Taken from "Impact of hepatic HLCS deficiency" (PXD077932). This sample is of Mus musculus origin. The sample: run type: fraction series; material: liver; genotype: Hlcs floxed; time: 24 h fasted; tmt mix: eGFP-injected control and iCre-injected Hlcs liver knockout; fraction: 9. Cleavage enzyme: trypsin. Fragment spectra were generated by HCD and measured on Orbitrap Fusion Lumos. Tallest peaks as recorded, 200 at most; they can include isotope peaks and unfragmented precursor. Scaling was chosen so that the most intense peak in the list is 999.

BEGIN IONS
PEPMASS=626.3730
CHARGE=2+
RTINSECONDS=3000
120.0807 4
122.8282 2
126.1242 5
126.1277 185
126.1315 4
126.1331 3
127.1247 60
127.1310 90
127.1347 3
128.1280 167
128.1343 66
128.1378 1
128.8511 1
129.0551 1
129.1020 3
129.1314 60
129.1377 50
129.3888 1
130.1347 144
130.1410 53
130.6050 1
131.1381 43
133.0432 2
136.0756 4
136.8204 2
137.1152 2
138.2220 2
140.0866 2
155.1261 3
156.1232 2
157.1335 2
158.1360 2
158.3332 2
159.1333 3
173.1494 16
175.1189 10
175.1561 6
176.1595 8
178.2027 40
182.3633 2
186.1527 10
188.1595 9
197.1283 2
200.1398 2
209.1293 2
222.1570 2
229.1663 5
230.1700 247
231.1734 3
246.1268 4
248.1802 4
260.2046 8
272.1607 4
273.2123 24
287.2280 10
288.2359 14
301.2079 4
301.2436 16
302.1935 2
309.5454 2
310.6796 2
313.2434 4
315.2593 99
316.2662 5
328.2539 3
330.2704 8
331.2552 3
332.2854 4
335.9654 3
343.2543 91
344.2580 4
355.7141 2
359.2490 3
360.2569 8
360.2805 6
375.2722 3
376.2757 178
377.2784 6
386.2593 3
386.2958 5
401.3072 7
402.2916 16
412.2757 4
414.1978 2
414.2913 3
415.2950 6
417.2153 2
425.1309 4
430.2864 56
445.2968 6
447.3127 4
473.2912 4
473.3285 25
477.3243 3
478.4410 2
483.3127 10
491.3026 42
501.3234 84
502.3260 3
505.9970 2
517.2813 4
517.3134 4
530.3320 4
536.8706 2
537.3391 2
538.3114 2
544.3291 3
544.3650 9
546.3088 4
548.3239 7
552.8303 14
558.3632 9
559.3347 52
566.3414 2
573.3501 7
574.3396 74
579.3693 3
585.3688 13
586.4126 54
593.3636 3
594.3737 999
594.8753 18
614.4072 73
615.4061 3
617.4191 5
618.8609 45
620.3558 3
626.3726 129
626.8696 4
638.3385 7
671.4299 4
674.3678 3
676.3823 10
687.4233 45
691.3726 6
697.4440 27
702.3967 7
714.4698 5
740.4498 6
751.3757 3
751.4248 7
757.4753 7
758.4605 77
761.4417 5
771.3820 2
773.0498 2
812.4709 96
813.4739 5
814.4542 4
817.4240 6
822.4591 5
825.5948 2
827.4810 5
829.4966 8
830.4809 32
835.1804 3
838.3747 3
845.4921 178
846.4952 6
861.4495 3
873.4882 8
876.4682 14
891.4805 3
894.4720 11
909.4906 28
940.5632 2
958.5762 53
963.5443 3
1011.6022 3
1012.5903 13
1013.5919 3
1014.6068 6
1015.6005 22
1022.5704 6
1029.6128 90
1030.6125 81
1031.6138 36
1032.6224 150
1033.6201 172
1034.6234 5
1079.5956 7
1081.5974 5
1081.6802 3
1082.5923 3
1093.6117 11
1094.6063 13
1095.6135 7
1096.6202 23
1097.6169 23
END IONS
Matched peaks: 126.1242 tag reporter, 126.1277 tag reporter, 126.1315 tag reporter, 126.1331 tag reporter, 127.1247 tag reporter, 127.1310 tag reporter, 127.1347 tag reporter, 128.1280 tag reporter, 128.1343 tag reporter, 128.1378 tag reporter, 129.1314 tag reporter, 129.1377 tag reporter, 130.1347 tag reporter, 130.1410 tag reporter, 131.1381 tag reporter, 230.1700 tag ion, 231.1734 tag ion M+1, 272.1607 SAL internal, 315.2593 a1, 343.2543 b1, 344.2580 b1 M+1, 359.2490 y1-NH3, 376.2757 y1, 377.2784 y1 M+1, 402.2916 a2, 412.2757 b2-H2O, 430.2864 b2, 473.2912 y2-H2O, 473.3285 a3, 483.3127 b3-H2O, 491.3026 y2, 501.3234 b3, 502.3260 b3 M+1, 574.3396 y3-CH4SO, 586.4126 a4, 594.3737 precursor-CH4SO++, 594.8753 precursor-CH4SO++ M+1, 614.4072 b4, 615.4061 b4 M+1, 626.3726 precursor++, 626.8696 precursor++ M+1, 638.3385 y3, 687.4233 y4-CH4SO, 697.4440 b5-CH4SO, 751.4248 y4, 758.4605 y5-CH4SO, 761.4417 b5, 812.4709 b6-CH4SO, 813.4739 b6-CH4SO M+1, 822.4591 y5, 845.4921 y6-CH4SO, 846.4952 y6-CH4SO M+1, 876.4682 b6, 891.4805 y6-H2O, 909.4906 y6
Top candidate: (tmt)-ISALM(ox)DK(tmt)
Probability: 0.99
Mods: a TMT 6/10/11-plex tag on the N-terminus, oxidation on M5 and a TMT 6/10/11-plex tag on K7
Molecular formula: C49[13C]8H100N10[15N]2O16S
Calculated mass: 1250.7310 Da
Precursor error: +0.4 ppm
Share of listed intensity explained: 72%
Bond coverage: 6 of 6
Measured neutral mass: 1250.731 Da